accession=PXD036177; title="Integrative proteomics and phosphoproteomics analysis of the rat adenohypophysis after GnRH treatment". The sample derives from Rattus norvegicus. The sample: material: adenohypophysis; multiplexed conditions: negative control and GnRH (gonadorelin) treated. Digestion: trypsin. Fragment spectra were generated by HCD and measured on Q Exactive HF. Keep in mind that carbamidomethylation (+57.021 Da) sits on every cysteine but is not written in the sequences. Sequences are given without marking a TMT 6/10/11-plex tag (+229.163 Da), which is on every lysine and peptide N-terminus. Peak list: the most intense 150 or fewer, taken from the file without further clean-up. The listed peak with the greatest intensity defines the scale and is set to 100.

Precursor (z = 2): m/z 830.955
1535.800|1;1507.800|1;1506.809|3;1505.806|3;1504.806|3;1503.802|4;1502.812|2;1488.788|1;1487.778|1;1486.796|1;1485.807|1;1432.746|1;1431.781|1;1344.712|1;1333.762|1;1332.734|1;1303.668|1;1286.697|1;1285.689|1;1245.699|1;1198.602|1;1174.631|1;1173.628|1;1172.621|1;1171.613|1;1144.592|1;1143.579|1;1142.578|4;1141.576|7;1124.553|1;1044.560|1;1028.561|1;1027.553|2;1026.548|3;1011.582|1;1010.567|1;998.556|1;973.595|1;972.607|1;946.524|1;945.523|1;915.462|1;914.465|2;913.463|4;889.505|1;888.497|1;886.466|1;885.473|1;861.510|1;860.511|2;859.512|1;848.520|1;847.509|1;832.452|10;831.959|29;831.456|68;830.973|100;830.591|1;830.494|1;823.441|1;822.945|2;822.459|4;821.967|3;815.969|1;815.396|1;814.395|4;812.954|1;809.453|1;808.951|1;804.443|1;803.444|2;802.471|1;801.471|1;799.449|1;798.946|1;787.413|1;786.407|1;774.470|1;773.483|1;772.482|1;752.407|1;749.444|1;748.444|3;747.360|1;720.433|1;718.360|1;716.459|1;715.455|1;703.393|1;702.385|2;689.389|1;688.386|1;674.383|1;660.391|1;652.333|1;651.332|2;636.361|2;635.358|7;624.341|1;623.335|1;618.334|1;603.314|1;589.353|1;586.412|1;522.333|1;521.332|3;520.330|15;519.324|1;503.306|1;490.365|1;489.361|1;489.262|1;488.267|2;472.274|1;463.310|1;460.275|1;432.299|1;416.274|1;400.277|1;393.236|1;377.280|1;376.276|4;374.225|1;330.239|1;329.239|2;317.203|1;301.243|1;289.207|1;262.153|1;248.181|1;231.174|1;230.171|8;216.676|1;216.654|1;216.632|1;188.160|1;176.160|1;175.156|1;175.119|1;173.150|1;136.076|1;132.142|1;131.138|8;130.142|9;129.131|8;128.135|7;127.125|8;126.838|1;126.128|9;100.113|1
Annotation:
y1	376.276
y2	463.310
y3	520.330
y4	635.358
y5	748.444
y6	847.509
y7	1010.567
y8	1173.628
y10	1344.712
b1	317.203
b2	374.225
b3	488.267
b4	651.332
b5	814.395
b6	913.463
b7	1026.548
b8	1141.576
b9	1198.602
y3-NH3	503.306
y4-NH3	618.334
b8-NH3	1124.553
a1	289.207
a3	460.275
a4	623.335
a6	885.473
a7	998.556
Y immonium	136.076
cleaved tag	230.171
reporter ion	126.128
reporter ion	127.125
reporter ion	128.135
reporter ion	129.131
reporter ion	130.142
reporter ion	131.138
reporter ion 13C	132.142
cleaved tag 13C	231.174
y1 13C	377.280
y3 13C	521.332
y3 13C2	522.333
a4 13C	624.341
y4 13C	636.361
b4 13C	652.333
y5 13C	749.444
b5 13C	815.396
b6 13C	914.465
b6 13C2	915.462
b7 13C	1027.553
b7 13C2	1028.561
b8 13C	1142.578
b8 13C2	1143.579
b8 13C3	1144.592
y8 13C	1174.631
Rank 1: SGNYYVIN[+0.9840]GSK
ID confidence: very strong
Calculated mass: 1659.8874 Da | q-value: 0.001 | Organism: Rattus norvegicus | Measured neutral mass: 1659.895 Da | Order taken from the database: none